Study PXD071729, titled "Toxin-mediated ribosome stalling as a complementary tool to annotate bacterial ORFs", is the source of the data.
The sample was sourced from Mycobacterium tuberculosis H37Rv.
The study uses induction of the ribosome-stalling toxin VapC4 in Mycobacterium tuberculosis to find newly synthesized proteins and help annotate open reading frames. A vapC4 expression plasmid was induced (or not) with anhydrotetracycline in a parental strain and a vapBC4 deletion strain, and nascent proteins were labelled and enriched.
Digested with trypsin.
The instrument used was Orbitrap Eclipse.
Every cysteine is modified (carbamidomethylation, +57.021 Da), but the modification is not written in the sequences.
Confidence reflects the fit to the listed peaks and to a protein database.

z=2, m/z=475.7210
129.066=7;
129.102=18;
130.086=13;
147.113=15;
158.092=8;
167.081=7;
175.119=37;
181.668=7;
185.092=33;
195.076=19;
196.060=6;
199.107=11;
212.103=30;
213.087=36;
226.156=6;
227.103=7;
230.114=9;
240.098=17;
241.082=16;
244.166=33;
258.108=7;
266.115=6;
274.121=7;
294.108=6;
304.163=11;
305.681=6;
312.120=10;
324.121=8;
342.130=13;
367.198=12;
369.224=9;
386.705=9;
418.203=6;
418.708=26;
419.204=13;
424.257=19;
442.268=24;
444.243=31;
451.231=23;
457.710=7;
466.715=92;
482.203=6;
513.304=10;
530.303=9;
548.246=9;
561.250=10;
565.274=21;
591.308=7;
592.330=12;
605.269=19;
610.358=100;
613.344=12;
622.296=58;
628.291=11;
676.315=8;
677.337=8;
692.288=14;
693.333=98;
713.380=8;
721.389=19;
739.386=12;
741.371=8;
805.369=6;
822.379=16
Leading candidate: QEAGNFER (99%)
Chemical formula: C39H59N13O15; Mass error: +2.2 ppm; Explained intensity: 41%; Cleavages seen: 7 of 7; Protein: ESAT-6-like protein EsxB (esxB, P9WNK5); Position in protein: 13-20; Protein's organism: Mycobacterium tuberculosis; Observed mass: 949.427 Da; Stretches of unproven order: none
Labelled peaks: y6 (693.333), precursor-H2O(2+) (466.715), y5 (622.296), y1 (175.119), y3 (451.231), y4 (565.274), y5-NH3 (605.269), b2-H2O (240.098), y7 (822.379), b2-NH3 (241.082), y2 (304.163), b3-NH3 (312.120), a2 (230.114), y4-NH3 (548.246), y6-NH3 (676.315), y1-NH3 (158.092), b2 (258.108), int AG (129.066), b5-H2O (482.203)